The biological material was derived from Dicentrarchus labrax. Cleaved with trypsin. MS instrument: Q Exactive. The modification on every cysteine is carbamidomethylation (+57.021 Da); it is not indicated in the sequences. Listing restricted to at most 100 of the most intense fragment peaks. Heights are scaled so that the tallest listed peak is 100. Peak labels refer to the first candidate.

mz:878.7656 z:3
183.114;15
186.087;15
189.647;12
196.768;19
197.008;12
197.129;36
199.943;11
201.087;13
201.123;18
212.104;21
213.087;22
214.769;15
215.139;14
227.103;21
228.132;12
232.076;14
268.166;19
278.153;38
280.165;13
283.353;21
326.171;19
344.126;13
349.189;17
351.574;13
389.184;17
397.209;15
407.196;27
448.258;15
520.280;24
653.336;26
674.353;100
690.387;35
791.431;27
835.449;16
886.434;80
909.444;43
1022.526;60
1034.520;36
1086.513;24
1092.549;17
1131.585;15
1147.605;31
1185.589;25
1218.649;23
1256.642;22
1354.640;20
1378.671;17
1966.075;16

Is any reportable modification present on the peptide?
None.

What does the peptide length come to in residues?
24 residues long.

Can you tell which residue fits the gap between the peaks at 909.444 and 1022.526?
The gap is 113.082, which matches leucine or isoleucine (L/I), residue mass 113.084.

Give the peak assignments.
  278.153 y2 +MK
  407.196 y3 +E
  520.280 y4 +L
  690.387 y6 +GL
  791.431 y7 +T
  1034.520 y9 +DQ
  1147.605 y10 +L
  1218.649 y11 +A
  1378.671 y12 +C
  909.444 b9
  1022.526 b10 +I
  1185.589 b11 +Y
  389.184 y3-H2O

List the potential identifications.
* ASTNGHIIDIYACALDQTGLLEMK: very high

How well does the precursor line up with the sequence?
The computed m/z is 878.7683; the error is therefore -3.0 ppm.

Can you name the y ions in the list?
y2, y3, y4, y6, y7, y9, y10, y11 and y12.

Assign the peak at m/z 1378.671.
The peak at m/z 1378.671 comes from y12, that is, the last 12 residues (CALDQTGLLEMK), charge 1+.

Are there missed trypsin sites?
Zero.